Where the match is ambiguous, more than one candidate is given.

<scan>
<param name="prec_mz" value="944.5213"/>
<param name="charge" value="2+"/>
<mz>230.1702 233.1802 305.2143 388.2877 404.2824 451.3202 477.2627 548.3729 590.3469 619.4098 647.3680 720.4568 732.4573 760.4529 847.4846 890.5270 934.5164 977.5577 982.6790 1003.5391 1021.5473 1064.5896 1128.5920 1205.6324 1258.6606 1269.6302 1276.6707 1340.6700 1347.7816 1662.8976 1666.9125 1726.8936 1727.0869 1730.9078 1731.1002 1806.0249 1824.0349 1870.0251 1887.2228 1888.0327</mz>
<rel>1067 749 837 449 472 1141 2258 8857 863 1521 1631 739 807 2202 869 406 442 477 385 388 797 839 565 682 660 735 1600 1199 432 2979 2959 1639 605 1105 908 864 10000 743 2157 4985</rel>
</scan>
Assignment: (tmtpro)-GDLGISSSM(ox)TAPK(tmtpro) [firm, 99%]
Mods: a TMTpro tag on the N-terminus, oxidation on M9 and a TMTpro tag on K13 | Calculated monoisotopic mass: 1887.0269 Da | Explained intensity: 56% | Cleavages seen: 11 of 12 | From protein: LOW QUALITY PROTEIN: neuroblast differentiation-associated protein AHNAK-like (LOC103063636, A0A9F5N5L0) | Location: 3656-3668 | Taxon: Python bivittatus | Neutral mass: 1887.028 Da
Peak annotations: y1 451.3202; y2 548.3729; y3 619.4098; y4 720.4568; y8 1128.5920; b2 477.2627; b3 590.3469; b4 647.3680; b5 760.4529; b6 847.4846; b7 934.5164; b8 1021.5473; b10 1269.6302; b11 1340.6700; y6-CH4SO 890.5270; y7-CH4SO 977.5577; y8-CH4SO 1064.5896; y11-CH4SO 1347.7816; b8-H2O 1003.5391; b10-CH4SO 1205.6324; b11-CH4SO 1276.6707; a5 732.4573; p 1888.0327; whole tag 305.2143

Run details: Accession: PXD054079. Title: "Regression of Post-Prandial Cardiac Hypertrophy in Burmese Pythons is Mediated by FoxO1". Organism(s): Python bivittatus. Sample details: material: heart ventricle tissue; mixed: pooled feeding timepoints (TMT multiplex). Proteolytic enzyme: trypsin. Tandem mass spectra were obtained on Q Exactive HF-X. Charge deconvolution was applied to those fragments whose charge was readable.